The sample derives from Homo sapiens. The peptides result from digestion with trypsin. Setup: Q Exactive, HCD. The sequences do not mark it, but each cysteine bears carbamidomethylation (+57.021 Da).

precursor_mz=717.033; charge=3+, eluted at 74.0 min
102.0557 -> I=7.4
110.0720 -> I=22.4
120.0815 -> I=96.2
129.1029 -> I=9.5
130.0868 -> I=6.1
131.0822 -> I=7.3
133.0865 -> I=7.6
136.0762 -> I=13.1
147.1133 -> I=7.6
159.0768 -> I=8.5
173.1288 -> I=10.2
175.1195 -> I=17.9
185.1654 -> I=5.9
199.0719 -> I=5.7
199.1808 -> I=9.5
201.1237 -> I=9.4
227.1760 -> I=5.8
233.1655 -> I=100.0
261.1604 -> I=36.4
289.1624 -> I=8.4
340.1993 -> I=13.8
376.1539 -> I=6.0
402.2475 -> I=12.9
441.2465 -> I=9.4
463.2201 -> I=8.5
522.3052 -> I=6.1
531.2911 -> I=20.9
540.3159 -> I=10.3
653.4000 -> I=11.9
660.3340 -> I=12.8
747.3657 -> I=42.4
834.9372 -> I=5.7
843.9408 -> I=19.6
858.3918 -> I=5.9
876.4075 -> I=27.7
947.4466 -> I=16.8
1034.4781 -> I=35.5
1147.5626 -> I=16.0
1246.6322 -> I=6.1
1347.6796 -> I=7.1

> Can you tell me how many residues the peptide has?
Length: 18 residues.

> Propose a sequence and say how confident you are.
FLSDPK(+114.04)TVLSAESEELNR
Certainty: 0.99
Runners-up: nothing close

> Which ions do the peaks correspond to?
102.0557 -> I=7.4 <immonium E>
110.0720 -> I=22.4 <unknown>
120.0815 -> I=96.2 <immonium F>
129.1029 -> I=9.5 <unknown>
130.0868 -> I=6.1 <unknown>
131.0822 -> I=7.3 <internal SA-CO>
133.0865 -> I=7.6 <unknown>
136.0762 -> I=13.1 <unknown>
147.1133 -> I=7.6 <unknown>
159.0768 -> I=8.5 <internal SA>
173.1288 -> I=10.2 <internal LS-CO>
175.1195 -> I=17.9 <y1>
185.1654 -> I=5.9 <unknown>
199.0719 -> I=5.7 <unknown>
199.1808 -> I=9.5 <unknown>
201.1237 -> I=9.4 <internal LS>
227.1760 -> I=5.8 <unknown>
233.1655 -> I=100.0 <a2>
261.1604 -> I=36.4 <b2>
289.1624 -> I=8.4 <y2>
340.1993 -> I=13.8 <internal PK(+114.04)>
376.1539 -> I=6.0 <unknown>
402.2475 -> I=12.9 <y3>
441.2465 -> I=9.4 <internal PK(+114.04)T>
463.2201 -> I=8.5 <b4>
522.3052 -> I=6.1 <unknown>
531.2911 -> I=20.9 <y4>
540.3159 -> I=10.3 <internal PK(+114.04)TV>
653.4000 -> I=11.9 <internal PK(+114.04)TVL>
660.3340 -> I=12.8 <y5>
747.3657 -> I=42.4 <y6>
834.9372 -> I=5.7 <y14-H2O++>
843.9408 -> I=19.6 <y14++>
858.3918 -> I=5.9 <y7-H2O>
876.4075 -> I=27.7 <y7>
947.4466 -> I=16.8 <y8>
1034.4781 -> I=35.5 <y9>
1147.5626 -> I=16.0 <y10>
1246.6322 -> I=6.1 <y11>
1347.6796 -> I=7.1 <y12>

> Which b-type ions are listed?
b2 and b4.